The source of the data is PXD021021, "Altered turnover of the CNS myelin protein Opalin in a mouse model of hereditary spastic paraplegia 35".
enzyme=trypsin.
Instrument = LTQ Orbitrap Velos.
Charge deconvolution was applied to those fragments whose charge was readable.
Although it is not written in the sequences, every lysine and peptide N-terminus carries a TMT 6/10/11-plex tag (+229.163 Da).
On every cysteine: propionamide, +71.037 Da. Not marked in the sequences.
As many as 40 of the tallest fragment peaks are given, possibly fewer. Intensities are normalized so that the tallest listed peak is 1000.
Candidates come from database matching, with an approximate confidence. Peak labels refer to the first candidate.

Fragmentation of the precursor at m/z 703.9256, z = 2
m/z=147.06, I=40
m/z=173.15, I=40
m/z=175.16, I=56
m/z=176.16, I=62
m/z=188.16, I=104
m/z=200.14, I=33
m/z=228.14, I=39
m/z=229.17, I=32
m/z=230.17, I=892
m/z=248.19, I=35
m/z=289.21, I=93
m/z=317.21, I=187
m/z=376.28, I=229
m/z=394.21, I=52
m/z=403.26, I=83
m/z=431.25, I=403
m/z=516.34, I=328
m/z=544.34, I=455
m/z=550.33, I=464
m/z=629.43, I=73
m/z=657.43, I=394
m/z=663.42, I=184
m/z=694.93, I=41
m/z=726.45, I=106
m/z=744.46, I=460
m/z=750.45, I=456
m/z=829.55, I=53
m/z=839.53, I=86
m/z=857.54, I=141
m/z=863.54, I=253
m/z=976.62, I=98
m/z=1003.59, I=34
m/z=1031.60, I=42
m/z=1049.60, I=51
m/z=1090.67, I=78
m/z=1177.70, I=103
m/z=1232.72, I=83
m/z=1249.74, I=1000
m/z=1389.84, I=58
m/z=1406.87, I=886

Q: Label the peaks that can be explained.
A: y1 +K at 376.28; y2 +C at 550.33; y3 +I at 663.42; y4 +S at 750.45; y5 +L at 863.54; y6 +L at 976.62; y7 +N at 1090.67; b1 +S at 317.21; b2 +N at 431.25; b3 +L at 544.34; b4 +L at 657.43; b5 +S at 744.46; b6 +I at 857.54; b7 +C at 1031.60; b5-H2O at 726.45; b6-H2O at 839.53; a1 at 289.21; a2 at 403.26; a3 at 516.34; a4 at 629.43; a6 at 829.55; precursor-H2O++ at 694.93; precursor at 1406.87; int. NL-CO at 200.14; int. NL at 228.14; whole tag at 230.17

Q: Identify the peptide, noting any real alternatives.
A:
  SNLLSICK - near certain, 99%

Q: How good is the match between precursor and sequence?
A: The expected m/z is 703.9257, making the error -0.2 ppm.

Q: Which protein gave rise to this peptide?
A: Myelin proteolipid protein (Plp1, P60202), residues 222 to 229.

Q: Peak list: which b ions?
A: b1, b2, b3, b4, b5, b6 and b7.